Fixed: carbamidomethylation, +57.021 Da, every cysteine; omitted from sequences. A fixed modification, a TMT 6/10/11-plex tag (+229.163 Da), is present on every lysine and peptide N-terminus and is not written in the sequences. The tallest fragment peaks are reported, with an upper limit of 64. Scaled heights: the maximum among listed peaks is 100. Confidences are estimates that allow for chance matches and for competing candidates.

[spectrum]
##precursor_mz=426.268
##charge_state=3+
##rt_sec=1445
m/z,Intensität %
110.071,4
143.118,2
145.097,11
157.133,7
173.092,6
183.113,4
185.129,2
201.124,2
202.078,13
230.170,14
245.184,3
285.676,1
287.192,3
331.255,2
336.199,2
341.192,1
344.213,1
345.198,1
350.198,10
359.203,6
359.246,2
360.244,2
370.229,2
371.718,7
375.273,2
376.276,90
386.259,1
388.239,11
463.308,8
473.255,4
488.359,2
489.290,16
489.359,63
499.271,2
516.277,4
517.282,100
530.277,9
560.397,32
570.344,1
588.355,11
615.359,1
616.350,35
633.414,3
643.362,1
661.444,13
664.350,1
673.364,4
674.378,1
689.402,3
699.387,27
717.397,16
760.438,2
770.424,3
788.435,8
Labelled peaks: {"b3": 517.282, "y1": 376.276, "y2": 489.359, "b4": 616.350, "y3": 560.397, "b5-H2O": 699.387, "a3": 489.290, "b5": 717.397, "cleaved tag": 230.170, "y4": 661.444, "internal TA-CO": 145.097, "a4": 588.355, "b2": 388.239, "b6": 788.435, "internal AL-CO": 157.133, "internal TA": 173.092, "internal VT-H2O": 183.113, "a5": 689.402, "b6-H2O": 770.424, "y2++": 245.184, "b1": 287.192, "b2-H2O": 370.229, "a2": 360.244, "a6": 760.438, "internal VT": 201.124, "internal AL": 185.129, "b3-H2O": 499.271, "y1-NH3": 359.246}
ID: GTEVTALK
Match probability: 99%
PTMs: only the fixed ones
Chemical formula: C51[13C]8H103N11[15N]2O17
Calculated monoisotopic mass: 1275.7804 Da
Measured neutral mass: 1275.782 Da
Order not shown by the fragments: none

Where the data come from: The sample under study is from Chryseobacterium sp. P567. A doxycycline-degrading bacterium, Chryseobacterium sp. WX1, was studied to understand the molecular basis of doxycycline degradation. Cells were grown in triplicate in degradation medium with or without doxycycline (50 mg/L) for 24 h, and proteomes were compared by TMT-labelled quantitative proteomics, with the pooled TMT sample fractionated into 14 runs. Recorded for this sample: strain: WX1; material: cells; time: 24 h; medium: doxycycline degradation medium. The peptides come from proteins digested with trypsin. Setup: Orbitrap Exploris 480, HCD.